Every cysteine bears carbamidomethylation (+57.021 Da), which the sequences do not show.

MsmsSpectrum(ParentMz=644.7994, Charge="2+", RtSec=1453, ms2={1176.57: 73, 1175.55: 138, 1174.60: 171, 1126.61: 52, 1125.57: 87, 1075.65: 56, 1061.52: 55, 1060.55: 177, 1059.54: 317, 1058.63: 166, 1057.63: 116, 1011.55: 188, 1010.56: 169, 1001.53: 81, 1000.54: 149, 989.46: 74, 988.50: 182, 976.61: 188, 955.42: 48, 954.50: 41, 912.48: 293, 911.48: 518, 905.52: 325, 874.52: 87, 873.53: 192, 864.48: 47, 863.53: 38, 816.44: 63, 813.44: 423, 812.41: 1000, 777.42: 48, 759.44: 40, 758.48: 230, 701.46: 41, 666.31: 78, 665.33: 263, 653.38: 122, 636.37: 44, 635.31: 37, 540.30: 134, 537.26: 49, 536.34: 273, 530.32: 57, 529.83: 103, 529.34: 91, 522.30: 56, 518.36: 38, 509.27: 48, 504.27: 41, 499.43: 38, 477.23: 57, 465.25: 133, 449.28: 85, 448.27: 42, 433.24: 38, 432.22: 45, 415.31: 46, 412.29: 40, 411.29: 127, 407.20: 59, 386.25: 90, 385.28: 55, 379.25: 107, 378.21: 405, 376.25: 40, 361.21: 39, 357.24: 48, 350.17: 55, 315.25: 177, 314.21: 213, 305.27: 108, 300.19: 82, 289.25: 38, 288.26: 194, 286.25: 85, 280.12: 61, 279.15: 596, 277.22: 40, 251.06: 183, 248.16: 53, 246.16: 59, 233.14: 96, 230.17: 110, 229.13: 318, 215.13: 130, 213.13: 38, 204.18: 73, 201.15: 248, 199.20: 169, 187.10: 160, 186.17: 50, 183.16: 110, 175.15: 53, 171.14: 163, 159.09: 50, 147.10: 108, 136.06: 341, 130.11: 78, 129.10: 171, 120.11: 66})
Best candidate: YDVVFEACTGK (high, 99%)
Chemical formula: C57H85N13O19S | Precursor mass error: +2.9 ppm | Matched intensity: 44% | Bonds covered: 10 of 10 | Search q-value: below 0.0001 | Taxon: Nitrosopumilus maritimus | Neutral mass: 1287.584 Da | Order not shown by the fragments: none
What each peak is:
m/z 147.10: y1
m/z 204.18: y2
m/z 305.27: y3
m/z 465.25: y4
m/z 536.34: y5
m/z 665.33: y6
m/z 812.41: y7
m/z 911.48: y8
m/z 1010.56: y9
m/z 1125.57: y10
m/z 279.15: b2
m/z 378.21: b3
m/z 477.23: b4
m/z 129.10: y1-18
m/z 186.17: y2-18
m/z 187.10: y2-17
m/z 288.26: y3-17
m/z 448.27: y4-17
m/z 518.36: y5-18
m/z 251.06: a2
m/z 350.17: a3
m/z 449.28: a4
m/z 120.11: Imm-F
m/z 379.25: b3 M+1
m/z 537.26: y5 M+1
m/z 666.31: y6 M+1
m/z 813.44: y7 M+1
m/z 912.48: y8 M+1
m/z 1126.61: y10 M+1

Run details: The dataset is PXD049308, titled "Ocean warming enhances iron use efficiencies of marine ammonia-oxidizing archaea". Organism of origin: Nitrosopumilus maritimus SCM1. The sample: strain: SCM1; material: whole cells; medium: trace metal clean medium with 1 mM ammonia. enzyme=trypsin. The instrument was Orbitrap Fusion. MS2 resolution: low (0.5 m/z tolerance).